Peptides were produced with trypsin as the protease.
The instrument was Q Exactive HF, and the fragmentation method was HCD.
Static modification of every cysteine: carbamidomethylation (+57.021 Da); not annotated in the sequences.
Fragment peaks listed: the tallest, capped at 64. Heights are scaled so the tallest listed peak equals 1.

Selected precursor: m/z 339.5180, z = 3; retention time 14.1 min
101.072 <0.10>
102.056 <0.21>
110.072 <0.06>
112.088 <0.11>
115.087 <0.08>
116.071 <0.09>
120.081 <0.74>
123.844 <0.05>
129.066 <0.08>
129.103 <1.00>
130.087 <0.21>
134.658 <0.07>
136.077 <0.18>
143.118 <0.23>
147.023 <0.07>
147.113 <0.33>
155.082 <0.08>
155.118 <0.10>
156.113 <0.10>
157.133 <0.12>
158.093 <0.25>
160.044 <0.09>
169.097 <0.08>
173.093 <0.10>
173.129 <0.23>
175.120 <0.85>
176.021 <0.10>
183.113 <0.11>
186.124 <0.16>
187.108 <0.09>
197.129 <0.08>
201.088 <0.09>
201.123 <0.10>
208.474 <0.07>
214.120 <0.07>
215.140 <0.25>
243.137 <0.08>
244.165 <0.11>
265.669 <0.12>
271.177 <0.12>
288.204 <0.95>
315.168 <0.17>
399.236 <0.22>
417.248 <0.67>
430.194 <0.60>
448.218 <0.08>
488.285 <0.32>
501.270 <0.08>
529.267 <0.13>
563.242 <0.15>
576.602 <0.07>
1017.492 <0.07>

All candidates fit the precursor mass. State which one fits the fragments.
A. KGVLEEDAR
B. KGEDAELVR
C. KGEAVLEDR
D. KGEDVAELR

D, KGEDVAELR. Compare the matched b and y ions: 2 for A, 4 for B, 4 for C and 8 for D.

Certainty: 0.99
Interpreted peaks: 175.120 y1; 288.204 y2; 417.248 y3; 488.285 y4; 186.124 b2; 315.168 b3; 430.194 b4; 529.267 b5; 158.093 y1-17; 271.177 y2-17; 399.236 y3-18; 169.097 b2-17; 501.270 a5; 173.093 internal-AE-28; 201.088 internal-AE; 215.140 internal-EL-28; 243.137 internal-EL; 102.056 immonium E; 112.088 immonium R-17